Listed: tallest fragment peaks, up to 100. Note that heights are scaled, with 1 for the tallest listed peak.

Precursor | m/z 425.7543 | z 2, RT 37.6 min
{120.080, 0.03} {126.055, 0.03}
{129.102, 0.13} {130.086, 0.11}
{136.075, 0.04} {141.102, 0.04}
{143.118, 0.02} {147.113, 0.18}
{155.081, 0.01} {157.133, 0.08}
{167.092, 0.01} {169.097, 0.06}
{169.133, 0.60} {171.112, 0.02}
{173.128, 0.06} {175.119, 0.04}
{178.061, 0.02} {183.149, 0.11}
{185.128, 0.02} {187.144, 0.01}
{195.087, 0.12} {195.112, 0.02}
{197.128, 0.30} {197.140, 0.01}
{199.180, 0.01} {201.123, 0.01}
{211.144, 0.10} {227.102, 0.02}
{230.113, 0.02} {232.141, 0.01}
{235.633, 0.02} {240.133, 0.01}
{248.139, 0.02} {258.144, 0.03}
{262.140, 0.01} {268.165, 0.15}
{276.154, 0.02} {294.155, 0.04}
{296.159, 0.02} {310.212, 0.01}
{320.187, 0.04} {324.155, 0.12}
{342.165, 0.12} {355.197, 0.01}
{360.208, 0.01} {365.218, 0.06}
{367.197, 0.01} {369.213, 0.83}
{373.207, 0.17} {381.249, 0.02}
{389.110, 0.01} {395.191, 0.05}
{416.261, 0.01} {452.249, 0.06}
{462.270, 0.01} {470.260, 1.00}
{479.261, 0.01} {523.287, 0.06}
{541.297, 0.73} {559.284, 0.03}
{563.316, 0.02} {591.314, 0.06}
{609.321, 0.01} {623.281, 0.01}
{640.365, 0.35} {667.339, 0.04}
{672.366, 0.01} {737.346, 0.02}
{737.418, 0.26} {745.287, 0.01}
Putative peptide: IPVAPPEK
Match confidence: 99%
Could also be: nothing close
Formula: C40H67N9O11 | Bonds covered: 7 of 7 | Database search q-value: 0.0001
Ion assignments: 129.102 is y1-H2O+ | 130.086 is y1-NH3+ | 141.102 is int(AP-CO) | 143.118 is int(VA-CO) | 147.113 is y1+ | 169.097 is int(AP) | 169.133 is int(PV-CO) | 171.112 is int(VA) | 183.149 is a2+ | 195.112 is int(PP) | 197.128 is int(PV) | 211.144 is b2+ | 227.102 is int(PE) | 235.633 is y4++ | 258.144 is y2-H2O+ | 268.165 is int(PVA) | 276.154 is y2+ | 310.212 is b3+ | 324.155 is int(PPE) | 355.197 is y3-H2O+ | 360.208 is y7-H2O++ | 365.218 is int(PVAP) | 369.213 is y7++ | 373.207 is y3+ | 381.249 is b4+ | 395.191 is int(APPE) | 452.249 is y4-H2O+ | 462.270 is int(PVAPP) | 470.260 is y4+ | 523.287 is y5-H2O+ | 541.297 is y5+ | 591.314 is int(PVAPPE) | 640.365 is y6+ | 737.418 is y7+

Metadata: The material is from Marchantia polymorpha. Digestion was done with trypsin. The measurements used Orbitrap Exploris 480 as the mass spectrometer and HCD for fragmentation.